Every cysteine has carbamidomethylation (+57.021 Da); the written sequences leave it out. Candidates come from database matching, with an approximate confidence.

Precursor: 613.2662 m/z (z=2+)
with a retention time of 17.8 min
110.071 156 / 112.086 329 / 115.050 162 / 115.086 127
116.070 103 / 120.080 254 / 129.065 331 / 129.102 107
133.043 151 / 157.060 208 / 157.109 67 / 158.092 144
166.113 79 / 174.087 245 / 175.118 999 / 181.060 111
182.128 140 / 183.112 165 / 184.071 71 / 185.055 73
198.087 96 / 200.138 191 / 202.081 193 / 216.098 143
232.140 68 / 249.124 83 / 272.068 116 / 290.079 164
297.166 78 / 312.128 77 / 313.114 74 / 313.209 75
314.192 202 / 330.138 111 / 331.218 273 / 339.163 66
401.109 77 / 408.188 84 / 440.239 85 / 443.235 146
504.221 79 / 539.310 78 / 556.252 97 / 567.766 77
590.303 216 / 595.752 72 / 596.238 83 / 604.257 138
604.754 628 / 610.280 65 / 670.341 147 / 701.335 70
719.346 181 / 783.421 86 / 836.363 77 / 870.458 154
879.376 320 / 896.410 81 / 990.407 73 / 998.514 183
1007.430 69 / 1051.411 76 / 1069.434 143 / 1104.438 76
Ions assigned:
- 175.118: y1
- 331.218: y2
- 896.410: y6
- 556.252: y8^2
- 202.081: b2
- 330.138: b3
- 1051.411: b8
- 157.109: y1-H2O
- 158.092: y1-NH3
- 313.209: y2-H2O
- 314.192: y2-NH3
- 443.235: y3-NH3
- 590.303: y4-NH3
- 719.346: y5-NH3
- 879.376: y6-NH3
- 1007.430: y7-NH3
- 504.221: y7-NH3^2
- 184.071: b2-H2O
- 185.055: b2-NH3
- 312.128: b3-H2O
- 313.114: b3-NH3
- 174.087: a2
- 604.257: parent-H2O^2
- 604.754: parent-NH3^2
- 198.087: internal-SQ-H2O
- 216.098: internal-SQ
- 272.068: internal-CE-H2O
- 290.079: internal-CE
- 112.086: R-NH3 immonium
- 120.080: F immonium
- 133.043: C(cam) immonium
ID: NSQCEFERR, probability 90%
Chemical formula: C48H76N18O18S | Error: -10.4 ppm | Matched intensity: 61% | Bond coverage: 5 of 8 | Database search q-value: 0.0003 | Protein: Bromodomain-containing protein 7 (BRD7, Q9NPI1) | Residues: 335-343 | Protein's organism: Homo sapiens | Specificity: one end was not made by the enzyme

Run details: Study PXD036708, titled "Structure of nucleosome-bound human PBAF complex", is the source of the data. This sample is of Homo sapiens origin. Structural study of the recombinant 13-subunit human PBAF chromatin remodeling complex bound to an in vitro acetylated nucleosome in the ADP-BeF3 state. Cross-linking mass spectrometry of the PBAF-nucleosome complex supported cryo-EM model building; the three runs are repeat injections of one cross-linked sample. Conditions of this sample: strain: Expi293F; material: purified recombinant PBAF complex bound to acetylated nucleosome; treatment: DSS cross-linking with ADP-BeF3. The enzyme used for digestion was trypsin. These are HCD spectra acquired on Q Exactive.